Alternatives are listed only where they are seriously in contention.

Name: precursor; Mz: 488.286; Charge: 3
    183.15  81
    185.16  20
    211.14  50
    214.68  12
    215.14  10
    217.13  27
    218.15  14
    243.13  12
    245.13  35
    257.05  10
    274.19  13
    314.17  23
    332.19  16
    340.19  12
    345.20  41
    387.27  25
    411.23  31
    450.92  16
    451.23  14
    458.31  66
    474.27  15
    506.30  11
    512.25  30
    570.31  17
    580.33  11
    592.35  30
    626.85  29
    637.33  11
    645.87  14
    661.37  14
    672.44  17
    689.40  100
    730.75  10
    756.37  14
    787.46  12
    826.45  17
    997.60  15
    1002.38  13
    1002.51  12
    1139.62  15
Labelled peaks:
y2 218.15
y3 332.19
y5 592.35
y6 689.40
y6²⁺ 345.20
y7 826.45
y10 1139.62
y10²⁺ 570.31
y11²⁺ 626.85
b2 211.14
b5-H2O 506.30
a2 183.15
internal IE-CO 215.14
internal PF-CO 217.13
internal IE 243.13
internal PF 245.13
internal IEA 314.17
internal PIE 340.19
internal EALH 451.23
internal PIEALH 661.37
Sequences that fit: {"LPIEALHPFINAK": "99%"}
PTMs: none
Molecular formula: C70H111N17O17
Monoisotopic mass: 1461.8344 Da
Bond coverage: 7 of 12
Protein: Esterase/lipase, putative (CT2087, Q8KAR8)
Residues: 70-82
Species: Chlorobaculum tepidum
Neutral mass: 1461.836 Da
Stretches of unproven order: L1-P2, E4-L6, F9-I10, A12-K13
Probable co-eluting peptide: VINM[Oxidation]HTIKPIDTLAIVR, 4+, precursor 488.29. Ions: y2 274.19, y3 387.27, y4 458.31, y6 672.44, y7 787.46, y9 997.60

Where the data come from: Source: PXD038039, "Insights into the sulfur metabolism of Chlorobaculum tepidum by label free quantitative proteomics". The sample derives from Chlorobaculum tepidum TLS. The proteins had been digested by trypsin. The technique used to fragment the peptides was HCD.